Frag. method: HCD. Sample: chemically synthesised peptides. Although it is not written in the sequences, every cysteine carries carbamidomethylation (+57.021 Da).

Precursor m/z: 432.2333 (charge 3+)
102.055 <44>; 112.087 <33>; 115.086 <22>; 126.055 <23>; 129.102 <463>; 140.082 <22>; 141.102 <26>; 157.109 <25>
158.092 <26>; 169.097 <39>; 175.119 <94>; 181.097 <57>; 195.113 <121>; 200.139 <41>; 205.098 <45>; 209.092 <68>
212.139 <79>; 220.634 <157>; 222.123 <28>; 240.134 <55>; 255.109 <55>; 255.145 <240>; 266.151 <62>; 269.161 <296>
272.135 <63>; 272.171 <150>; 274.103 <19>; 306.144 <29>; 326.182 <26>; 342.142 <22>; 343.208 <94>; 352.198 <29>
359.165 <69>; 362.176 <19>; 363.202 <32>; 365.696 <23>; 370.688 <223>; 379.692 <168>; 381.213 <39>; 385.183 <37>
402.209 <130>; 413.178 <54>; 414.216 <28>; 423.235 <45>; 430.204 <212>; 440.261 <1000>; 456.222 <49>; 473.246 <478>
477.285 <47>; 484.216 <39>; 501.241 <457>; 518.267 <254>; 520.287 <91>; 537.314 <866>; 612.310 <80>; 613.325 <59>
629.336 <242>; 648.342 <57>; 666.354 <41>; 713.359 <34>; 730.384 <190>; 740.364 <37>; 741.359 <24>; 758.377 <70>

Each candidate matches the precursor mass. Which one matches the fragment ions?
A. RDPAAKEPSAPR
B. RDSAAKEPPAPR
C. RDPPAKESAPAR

It is B, RDSAAKEPPAPR. Per candidate, the matched b and y ions number 4 for A, 15 for B and 3 for C.

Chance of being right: 0.99
Fragment ions:
175.119: y1
272.171: y2
343.208: y3
440.261: y4
220.634: y4^2
537.314: y5
269.161: y5^2
666.354: y6
272.135: b2
359.165: b3
430.204: b4
501.241: b5
629.336: b6
758.377: b7
379.692: b7^2
157.109: y1-18
158.092: y1-17
255.145: y2-17
326.182: y3-17
423.235: y4-17
520.287: y5-17
648.342: y6-18
255.109: b2-17
342.142: b3-17
413.178: b4-17
484.216: b5-17
612.310: b6-17
740.364: b7-18
741.359: b7-17
370.688: b7-18^2
402.209: a4
473.246: a5
730.384: a7
141.102: internal-PA-28
169.097: internal-PA
195.113: internal-PP
200.139: internal-AK
266.151: internal-PPA
274.103: internal-DSA
363.202: internal-PPAP
102.055: Imm-E
112.087: Imm-R-17